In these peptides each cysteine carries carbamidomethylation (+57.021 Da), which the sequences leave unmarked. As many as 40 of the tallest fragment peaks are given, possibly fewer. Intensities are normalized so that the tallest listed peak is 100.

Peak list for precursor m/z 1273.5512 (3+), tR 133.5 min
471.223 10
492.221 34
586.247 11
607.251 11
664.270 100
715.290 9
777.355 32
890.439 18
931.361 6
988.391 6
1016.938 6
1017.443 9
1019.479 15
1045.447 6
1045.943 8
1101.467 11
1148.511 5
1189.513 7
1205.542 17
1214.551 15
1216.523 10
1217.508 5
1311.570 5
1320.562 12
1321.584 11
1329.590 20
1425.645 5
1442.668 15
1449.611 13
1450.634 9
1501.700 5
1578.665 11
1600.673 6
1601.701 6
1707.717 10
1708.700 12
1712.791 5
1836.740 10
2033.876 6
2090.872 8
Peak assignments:
y6+	664.270
y4+	492.221
y7+	777.355
b12+	1329.590
y8+	890.439
y11+	1205.542
y9+	1019.479
b13+	1442.668
y13+	1449.611
y12+	1320.562
y14+	1578.665
y20-NH3++	1101.467
internal PPFED	586.247
y5+	607.251
y25-H2O++	1321.584
internal PPFE	471.223
y16+	1836.740
y15+	1707.717
internal PPFEDE	715.290
y18++ 13C	1017.443
y19++ 13C	1045.943
y18++	1016.938
y19++	1045.447
y10+	1148.511
b12-H2O+	1311.570
Hits:
  DLPPFEDESEGLLGTEGPVEEEEDGEELIGDGMER (very high)
Modifications: none
Elemental formula: C160H244N38O68S
Theoretical neutral mass: 3817.6524 Da
Precursor error: -5.4 ppm
Share of listed intensity explained: 79%
Cleavages seen: 17 of 34
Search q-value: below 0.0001
From protein: DNA replication licensing factor MCM2 (Mcm2, G3H7V9)
Location: 46-80
Protein's organism: Cricetulus griseus
Residues the ladder does not order: D1-L12, G14-E16, P18-V19, G32-R35

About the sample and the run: In terms of species, the sample is from Cricetulus griseus. Peptides were generated by digestion with trypsin. Instrument used: Orbitrap Eclipse. Fragmentation used: HCD.